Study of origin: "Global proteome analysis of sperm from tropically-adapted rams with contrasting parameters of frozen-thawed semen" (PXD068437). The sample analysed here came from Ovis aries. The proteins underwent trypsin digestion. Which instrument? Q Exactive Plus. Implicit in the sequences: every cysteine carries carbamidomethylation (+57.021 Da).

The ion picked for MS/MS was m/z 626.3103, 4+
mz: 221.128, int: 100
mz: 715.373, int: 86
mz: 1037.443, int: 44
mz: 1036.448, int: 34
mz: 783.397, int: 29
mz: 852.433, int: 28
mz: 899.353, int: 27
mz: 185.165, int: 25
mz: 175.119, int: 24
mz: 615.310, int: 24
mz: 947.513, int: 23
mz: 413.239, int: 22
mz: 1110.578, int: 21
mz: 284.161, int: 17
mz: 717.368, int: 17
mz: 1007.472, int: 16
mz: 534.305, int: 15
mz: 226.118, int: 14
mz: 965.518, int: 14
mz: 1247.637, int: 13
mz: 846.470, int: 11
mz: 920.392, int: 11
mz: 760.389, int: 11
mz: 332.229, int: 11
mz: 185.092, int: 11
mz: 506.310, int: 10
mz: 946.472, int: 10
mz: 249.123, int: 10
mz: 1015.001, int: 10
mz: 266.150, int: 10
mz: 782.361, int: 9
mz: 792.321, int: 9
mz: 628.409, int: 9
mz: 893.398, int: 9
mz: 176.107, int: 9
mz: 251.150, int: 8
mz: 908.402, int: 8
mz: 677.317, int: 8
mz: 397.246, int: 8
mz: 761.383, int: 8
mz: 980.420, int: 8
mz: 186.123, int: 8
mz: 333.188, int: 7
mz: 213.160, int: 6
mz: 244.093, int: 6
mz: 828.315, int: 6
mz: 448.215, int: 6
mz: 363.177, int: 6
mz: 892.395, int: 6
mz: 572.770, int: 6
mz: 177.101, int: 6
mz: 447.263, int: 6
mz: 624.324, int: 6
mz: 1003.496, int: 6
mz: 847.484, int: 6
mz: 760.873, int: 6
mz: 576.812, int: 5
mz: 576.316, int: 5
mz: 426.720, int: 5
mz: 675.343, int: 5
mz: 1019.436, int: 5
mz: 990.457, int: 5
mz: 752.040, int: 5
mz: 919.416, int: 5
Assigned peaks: 332.229 y3, 846.470 y8, 947.513 y9, 1110.578 y10, 1247.637 y11, 624.324 y11++, 946.472 y17++, 1015.001 y18++, 752.040 y20+++, 249.123 b2, 221.128 a2, 363.177 PQH internal
Suggested sequence: TFPQHGQTCVVHYTGTLQDGKK
Match probability: 0.90
PTMs: only the fixed ones
Elemental formula: C109H168N32O34S
Theoretical neutral mass: 2501.2121 Da
Protein match: Uncharacterized protein (A0AC11EW10)
Location: 15-36
Precursor neutral mass: 2501.212 Da
Probable second peptide in the scan: VIGSGCNLDSAR (2+, m/z 624.80): 175.119 y1, 213.160 b2, 333.188 y3, 448.215 y4, 675.343 y6, 892.395 y8, 1036.448 y10